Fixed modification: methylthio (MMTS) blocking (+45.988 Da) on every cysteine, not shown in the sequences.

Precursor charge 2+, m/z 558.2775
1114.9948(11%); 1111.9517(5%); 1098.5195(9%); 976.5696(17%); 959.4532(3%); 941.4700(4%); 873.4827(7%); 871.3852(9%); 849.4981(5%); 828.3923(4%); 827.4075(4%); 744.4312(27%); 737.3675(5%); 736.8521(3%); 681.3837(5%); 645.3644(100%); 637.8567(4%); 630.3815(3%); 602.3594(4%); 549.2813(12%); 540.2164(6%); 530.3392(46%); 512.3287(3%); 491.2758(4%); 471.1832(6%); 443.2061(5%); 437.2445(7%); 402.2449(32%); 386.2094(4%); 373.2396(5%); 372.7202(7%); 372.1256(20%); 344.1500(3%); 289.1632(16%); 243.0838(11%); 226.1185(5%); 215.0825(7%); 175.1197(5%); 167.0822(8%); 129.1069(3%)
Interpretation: [Gln->pyro-Glu]-QMEVDKLNR - secure, 99%
Modified residues: cyclisation to pyroglutamate on the N-terminus; Elemental formula: C46H78N14O16S; Matched intensity: 71%; Protein: Dynein intermediate chain, putative (Tb11.02.2640, Q385R8); Residues: 632-640; Organism: Trypanosoma brucei; Neutral mass: 1114.540 Da; Order not shown by the fragments: Q1-M2
Peak identities: 175.1197 (y1), 215.0825 (a2), 243.0838 (b2), 289.1632 (y2), 344.1500 (int(EVD)), 372.1256 (b3), 372.7202 (y6 2+), 402.2449 (y3), 437.2445 (y7 2+), 471.1832 (b4), 512.3287 (y4-H2O), 530.3392 (y4), 549.2813 (precursor-H2O 2+), 645.3644 (y5), 744.4312 (y6), 827.4075 (b7), 873.4827 (y7), 941.4700 (b8)

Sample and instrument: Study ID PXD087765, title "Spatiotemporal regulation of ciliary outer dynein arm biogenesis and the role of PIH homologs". Source organism: Trypanosoma brucei. Sample conditions: genotype: PIH1D1 RNAi knockdown. Digestion was done with trypsin. Note that the instrument was TripleTOF 5600.